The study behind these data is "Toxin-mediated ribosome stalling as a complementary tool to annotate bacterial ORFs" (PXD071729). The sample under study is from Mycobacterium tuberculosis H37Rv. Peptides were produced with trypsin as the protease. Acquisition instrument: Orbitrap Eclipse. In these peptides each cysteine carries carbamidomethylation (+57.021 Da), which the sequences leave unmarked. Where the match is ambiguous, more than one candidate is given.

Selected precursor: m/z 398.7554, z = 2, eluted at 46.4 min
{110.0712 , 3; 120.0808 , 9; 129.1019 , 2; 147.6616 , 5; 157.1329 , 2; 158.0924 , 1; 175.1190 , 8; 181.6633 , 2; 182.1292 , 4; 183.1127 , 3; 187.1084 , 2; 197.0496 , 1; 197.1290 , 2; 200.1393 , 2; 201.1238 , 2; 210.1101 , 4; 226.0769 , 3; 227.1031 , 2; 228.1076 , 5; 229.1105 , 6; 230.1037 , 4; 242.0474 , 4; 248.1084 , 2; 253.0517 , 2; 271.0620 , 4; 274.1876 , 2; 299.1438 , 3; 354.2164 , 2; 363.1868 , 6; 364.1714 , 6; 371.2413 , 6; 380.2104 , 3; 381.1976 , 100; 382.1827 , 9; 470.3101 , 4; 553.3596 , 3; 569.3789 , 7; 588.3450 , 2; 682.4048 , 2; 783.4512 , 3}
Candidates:
#1 QVVVPVR | good, 90%
Modified residues: none | Chemical formula: C36H65N11O9 | Calculated mass: 795.4967 Da | Error: -0.5 ppm | Share of listed intensity explained: 13% | Bond coverage: 5 of 6 | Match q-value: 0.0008 | Protein: Sensor histidine kinase MtrB (mtrB, P9WGK9)
Peaks accounted for:
m/z 175.1190: y(1)
m/z 274.1876: y(2)
m/z 371.2413: y(3)
m/z 470.3101: y(4)
m/z 569.3789: y(5)
m/z 158.0924: y(1)-NH3
m/z 354.2164: y(3)-NH3
m/z 200.1393: a(2)